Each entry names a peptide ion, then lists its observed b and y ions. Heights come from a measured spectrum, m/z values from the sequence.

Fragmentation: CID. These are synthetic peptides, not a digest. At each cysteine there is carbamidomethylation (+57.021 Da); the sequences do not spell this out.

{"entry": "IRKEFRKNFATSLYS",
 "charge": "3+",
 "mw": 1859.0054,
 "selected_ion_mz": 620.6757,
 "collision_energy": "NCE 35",
 "msms": [[264.17, 1, "b4++"], [269.11, 7, "y2"], [270.19, 1, "b2"], [382.20, 1, "y3"], [398.29, 1, "b3"], [415.75, 1, "b6++"], [469.23, 1, "y4"], [527.33, 6, "b4"], [593.81, 1, "y10++"], [610.36, 1, "b9++"], [641.31, 1, "y6"], [645.88, 4, "b10++"], [667.35, 7, "y11++"], [674.40, 1, "b5"], [696.40, 4, "b11++"], [731.87, 1, "y12++"], [739.91, 4, "b12++"], [788.38, 2, "y7"], [796.46, 100, "b13++"], [830.50, 1, "b6"], [877.99, 30, "b14++"], [902.43, 1, "y8"], [958.59, 1, "b7"], [1030.52, 1, "y9"]]}

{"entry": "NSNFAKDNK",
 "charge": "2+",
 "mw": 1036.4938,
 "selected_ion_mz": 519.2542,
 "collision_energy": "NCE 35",
 "msms": [[147.11, 1, "y1"], [202.08, 13, "b2"], [261.16, 62, "y2"], [288.16, 1, "y5++"], [316.13, 5, "b3"], [361.70, 1, "y6++"], [376.18, 11, "y3"], [389.18, 1, "b7++"], [418.72, 18, "y7++"], [446.20, 5, "b8++"], [462.23, 25, "y8++"], [463.19, 13, "b4"], [504.28, 18, "y4"], [534.23, 5, "b5"], [575.31, 20, "y5"], [662.33, 4, "b6"], [722.38, 18, "y6"], [777.35, 100, "b7"], [836.43, 17, "y7"], [891.40, 8, "b8"], [923.46, 1, "y8"]]}

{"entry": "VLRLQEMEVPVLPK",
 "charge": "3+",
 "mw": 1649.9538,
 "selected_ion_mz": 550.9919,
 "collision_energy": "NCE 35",
 "msms": [[179.13, 1, "y3++"], [185.13, 3, "b3++"], [213.16, 2, "b2"], [241.68, 1, "b4++"], [244.17, 30, "y2"], [277.19, 30, "y5++"], [305.71, 5, "b5++"], [326.72, 13, "y6++"], [357.25, 13, "y3"], [369.26, 5, "b3"], [370.23, 14, "b6++"], [391.24, 1, "y7++"], [435.75, 39, "b7++"], [456.32, 14, "y4"], [456.76, 14, "y8++"], [482.34, 8, "b4"], [500.27, 100, "b8++"], [521.29, 4, "y9++"], [553.37, 2, "y5"], [585.32, 1, "y10++"], [598.33, 5, "b10++"], [610.40, 14, "b5"], [647.86, 6, "b11++"], [652.44, 44, "y6"], [704.41, 20, "b12++"], [719.91, 29, "y12++"], [739.45, 24, "b6"], [752.93, 2, "b13++"], [776.45, 10, "y13++"], [781.48, 56, "y7"], [870.49, 8, "b7"], [912.52, 8, "y8"], [999.53, 19, "b8"], [1041.56, 3, "y9"], [1098.60, 11, "b9"], [1294.72, 1, "b11"]]}